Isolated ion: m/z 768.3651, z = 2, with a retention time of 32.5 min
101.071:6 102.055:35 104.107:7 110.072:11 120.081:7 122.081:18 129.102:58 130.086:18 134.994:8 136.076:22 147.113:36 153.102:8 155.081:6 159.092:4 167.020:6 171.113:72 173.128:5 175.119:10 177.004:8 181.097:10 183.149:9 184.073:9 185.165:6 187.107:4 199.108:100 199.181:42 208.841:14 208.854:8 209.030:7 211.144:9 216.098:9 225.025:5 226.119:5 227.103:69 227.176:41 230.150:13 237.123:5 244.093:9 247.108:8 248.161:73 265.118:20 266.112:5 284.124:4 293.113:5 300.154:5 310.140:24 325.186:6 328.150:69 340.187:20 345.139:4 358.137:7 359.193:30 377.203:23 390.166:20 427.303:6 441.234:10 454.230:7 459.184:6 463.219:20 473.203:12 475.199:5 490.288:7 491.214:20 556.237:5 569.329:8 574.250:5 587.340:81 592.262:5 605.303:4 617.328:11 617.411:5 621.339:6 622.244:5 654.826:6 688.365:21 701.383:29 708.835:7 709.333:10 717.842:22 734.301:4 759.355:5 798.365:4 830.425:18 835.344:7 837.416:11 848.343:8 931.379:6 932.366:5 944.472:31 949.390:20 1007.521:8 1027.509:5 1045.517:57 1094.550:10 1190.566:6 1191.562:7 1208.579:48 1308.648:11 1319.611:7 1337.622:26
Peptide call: TPEYTNENPLETK (confident)
Mass error: +0.3 ppm | Stretches of unproven order: none
Fragment matches: 147.113 y1, 248.161 y2, 377.203 y3, 490.288 y4, 587.340 y5, 701.383 y6, 830.425 y7, 944.472 y8, 1045.517 y9, 1208.579 y10, 1337.622 y11, 717.842 y12++, 199.108 b2, 328.150 b3, 491.214 b4, 592.262 b5, 835.344 b7, 949.390 b8, 129.102 y1-H2O, 130.086 y1-NH3, 230.150 y2-H2O, 359.193 y3-H2O, 569.329 y5-H2O, 1027.509 y9-H2O, 1190.566 y10-H2O, 1191.562 y10-NH3, 1319.611 y11-H2O, 708.835 y12-H2O++, 709.333 y12-NH3++, 181.097 b2-H2O, 310.140 b3-H2O, 473.203 b4-H2O, 574.250 b5-H2O, 931.379 b8-H2O, 932.366 b8-NH3, 171.113 a2, 300.154 a3, 463.219 a4, 759.355 precursor-H2O++, 183.149 int PL-CO, 211.144 int PL, 216.098 int TN, 227.103 int PE, 237.123 int YT-CO, 244.093 int NE, 247.108 int YT-H2O, 265.118 int YT, 293.113 int EY, 325.186 int NPL, 340.187 int PLE, 345.139 int TNE, 358.137 int NEN, 390.166 int PEY, 441.234 int PLET, 454.230 int ENPL, 459.184 int TNEN, 734.301 int PEYTNE, 102.055 immonium E, 136.076 immonium Y

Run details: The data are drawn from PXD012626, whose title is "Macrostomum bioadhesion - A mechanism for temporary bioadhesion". The sample comes from Macrostomum lignano. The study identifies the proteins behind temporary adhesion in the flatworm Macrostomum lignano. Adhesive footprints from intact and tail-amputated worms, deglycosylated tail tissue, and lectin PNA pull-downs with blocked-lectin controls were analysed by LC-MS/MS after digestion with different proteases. Sample conditions: strain: DV1. Digest: trypsin. The peptide ions were fragmented by HCD; the mass spectrometer was Q Exactive.